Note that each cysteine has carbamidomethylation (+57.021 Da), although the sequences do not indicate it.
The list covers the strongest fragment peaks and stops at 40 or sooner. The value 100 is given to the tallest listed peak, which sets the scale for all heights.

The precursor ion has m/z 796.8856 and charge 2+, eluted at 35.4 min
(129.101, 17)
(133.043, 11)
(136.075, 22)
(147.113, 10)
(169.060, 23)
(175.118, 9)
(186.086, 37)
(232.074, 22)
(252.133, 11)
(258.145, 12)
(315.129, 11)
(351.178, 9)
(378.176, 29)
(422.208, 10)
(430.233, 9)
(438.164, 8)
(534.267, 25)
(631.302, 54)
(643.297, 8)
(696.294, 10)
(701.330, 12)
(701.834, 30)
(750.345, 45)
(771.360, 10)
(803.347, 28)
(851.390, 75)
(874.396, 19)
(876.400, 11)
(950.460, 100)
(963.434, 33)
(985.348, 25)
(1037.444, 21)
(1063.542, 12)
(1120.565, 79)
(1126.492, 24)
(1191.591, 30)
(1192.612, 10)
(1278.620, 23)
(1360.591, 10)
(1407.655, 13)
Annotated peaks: 147.113 y1 +K; 378.176 y3 +CA; 534.267 y5 +GV; 750.345 y7 +SE; 851.390 y8 +T; 950.460 y9 +V; 1063.542 y10 +I; 1120.565 y11 +G; 1191.591 y12 +A; 1278.620 y13 +S; 1407.655 y14 +E; 186.086 b2 +GQ; 315.129 b3 +E; 643.297 b7; 129.101 y1-H2O; 631.302 y13-NH3(2+); 169.060 b2-NH3; 232.074 int CA; 133.043 immonium C(cam)
Candidates, best first:
  GQESAGIVTSEGVCAK, very strong
Modified residues: only the fixed ones | Explained intensity: 65% | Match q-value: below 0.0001 | From protein: Amidophosphoribosyltransferase (100122121, A0A7M7HC93) | Residues: 87-102 | Organism: Nasonia vitripennis | Neutral mass: 1591.757 Da | Stretches of unproven order: G1-Q2, S10-E11, G12-V13, C14-A15

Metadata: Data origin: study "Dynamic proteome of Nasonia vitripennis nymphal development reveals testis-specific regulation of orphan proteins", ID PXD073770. Sample: Nasonia vitripennis. Enzymatic digestion was performed using trypsin. MS/MS acquired on Q Exactive HF.